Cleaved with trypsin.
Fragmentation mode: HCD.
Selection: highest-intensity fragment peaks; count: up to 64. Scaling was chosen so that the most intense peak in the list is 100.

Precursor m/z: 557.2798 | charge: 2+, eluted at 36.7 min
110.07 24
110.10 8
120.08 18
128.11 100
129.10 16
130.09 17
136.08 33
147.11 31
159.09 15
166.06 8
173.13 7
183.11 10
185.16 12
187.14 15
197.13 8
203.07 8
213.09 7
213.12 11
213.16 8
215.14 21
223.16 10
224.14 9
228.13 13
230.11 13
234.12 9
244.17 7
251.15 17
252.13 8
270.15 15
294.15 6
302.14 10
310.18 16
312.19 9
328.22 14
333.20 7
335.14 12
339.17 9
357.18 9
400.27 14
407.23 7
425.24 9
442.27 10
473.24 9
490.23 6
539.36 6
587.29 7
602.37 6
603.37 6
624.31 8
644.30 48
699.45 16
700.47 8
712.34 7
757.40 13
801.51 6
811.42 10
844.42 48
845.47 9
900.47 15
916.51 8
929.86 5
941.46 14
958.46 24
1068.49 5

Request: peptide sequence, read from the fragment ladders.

Taking the precursor at m/z 557.2798 with its charge of 2+, we get a neutral mass of 1112.545 Da.

y series, reading in from the C-terminus, initial value water plus a proton (19.018):
y1 147.11: +128.09 = K
y2 310.18: +163.07 = Y
y3 473.24: +163.06 = Y
y4 587.29: +114.05 = N
y5 644.30: +57.01 = G
y7 844.42: +200.12 = perhaps L/I + S, or T + V (order unknown)
y8 958.46: +114.04 = N
What remains between the final y ion and the whole peptide (MH+)? 155.09 = L/I with the terminal +42.01

Starting from a proton (1.007), the b series reads from the N-terminus:
b? 270.15: +269.14 = an unassigned stretch
b? 357.18: +87.03 = S

Across the two ladders, b 357.18 to the complement of y 644.30: 113.08 = L/I

Record: peptide [Acetyl]-LNSIGNYYK, matched; mass 1112.550 Da, calculated. The ladders do not distinguish L from I.

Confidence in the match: 99%
Peaks accounted for: 128.11: a1, 129.10: y1-H2O, 130.09: y1-NH3, 136.08: Y immonium, 147.11: y1, 252.13: b2-H2O, 270.15: b2, 294.15: y4++, 310.18: y2, 335.14: internal-GNY, 339.17: b3-H2O, 357.18: b3, 473.24: y3, 587.29: y4, 624.31: b6-NH3, 644.30: y5, 844.42: y7, 958.46: y8